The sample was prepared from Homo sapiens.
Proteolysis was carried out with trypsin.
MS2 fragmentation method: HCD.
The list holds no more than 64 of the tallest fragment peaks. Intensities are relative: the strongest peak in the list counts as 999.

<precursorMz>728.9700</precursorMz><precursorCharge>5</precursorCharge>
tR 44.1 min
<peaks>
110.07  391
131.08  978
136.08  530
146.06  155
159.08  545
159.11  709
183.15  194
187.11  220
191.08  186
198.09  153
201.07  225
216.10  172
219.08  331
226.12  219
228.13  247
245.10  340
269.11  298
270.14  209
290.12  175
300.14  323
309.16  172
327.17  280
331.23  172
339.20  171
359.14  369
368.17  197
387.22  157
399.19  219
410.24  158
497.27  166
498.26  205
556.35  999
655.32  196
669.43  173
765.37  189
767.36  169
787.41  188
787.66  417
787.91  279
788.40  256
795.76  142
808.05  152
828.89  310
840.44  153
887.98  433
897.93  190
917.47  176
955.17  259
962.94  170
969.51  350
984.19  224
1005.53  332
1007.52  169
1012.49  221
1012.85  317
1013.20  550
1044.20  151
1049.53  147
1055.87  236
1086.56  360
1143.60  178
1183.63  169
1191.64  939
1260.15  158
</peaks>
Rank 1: SAMSVQ(deam)SSLVMHPIYAYGSEEQRQKYLPQLAK - 0.45; alternatively SAMSVQSSLVMHPIYAYGSEEQRQKYLPQLAK picked at isotope +1 - 0.40
Source protein: Glutaryl-CoA dehydrogenase, mitochondrial (GCDH, Q92947)
Position in protein: 139-170
Neutral mass: 3639.814 Da
Peak identities under the best match:
ion	m/z
y5	556.35
a2	131.08
y20(2+)	1191.64
b2	159.08
Imm-Y	136.08
y15(2+)	887.98
Imm-H	110.07
b4-H2O	359.14
y18(2+)	1086.56
y16(2+)	969.51
y26(3+)	1012.85
y27(3+)	1055.87
internal-VMH	368.17
b3	290.12
y6	669.43
y3	331.23
internal-LPQ	339.20
internal-PQLA	410.24
y21(2+)	1260.15
internal-SSLV	387.22
y21(3+)	840.44